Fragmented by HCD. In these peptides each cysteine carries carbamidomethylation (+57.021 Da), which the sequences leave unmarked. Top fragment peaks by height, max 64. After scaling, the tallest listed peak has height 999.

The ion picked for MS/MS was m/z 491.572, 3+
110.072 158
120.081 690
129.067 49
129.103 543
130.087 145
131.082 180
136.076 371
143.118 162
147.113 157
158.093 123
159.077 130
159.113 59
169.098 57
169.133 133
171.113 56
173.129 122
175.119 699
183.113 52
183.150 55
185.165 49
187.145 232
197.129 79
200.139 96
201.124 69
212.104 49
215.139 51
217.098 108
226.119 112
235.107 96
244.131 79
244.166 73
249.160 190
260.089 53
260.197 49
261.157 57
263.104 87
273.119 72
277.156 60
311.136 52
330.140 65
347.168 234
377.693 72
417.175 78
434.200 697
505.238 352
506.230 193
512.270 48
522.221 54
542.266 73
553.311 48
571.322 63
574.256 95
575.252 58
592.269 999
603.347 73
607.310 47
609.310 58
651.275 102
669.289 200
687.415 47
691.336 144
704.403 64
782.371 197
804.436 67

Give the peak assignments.
175.119 y1
347.168 y3
434.200 y4
505.238 y5
592.269 y6
691.336 y7
263.104 b2
506.230 b4
669.289 b5
782.371 b6
158.093 y1-NH3
273.119 y2-NH3
330.140 y3-NH3
417.175 y4-NH3
574.256 y6-H2O
651.275 b5-H2O
235.107 a2
131.082 SA-CO internal
159.077 SA internal
244.131 DK internal
249.160 YI-CO internal
260.089 SGD internal
277.156 YI internal
522.221 DDKY internal
120.081 F immonium
136.076 Y immonium

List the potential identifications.
1) FDDKYIVSASGDR (near certain, 99%)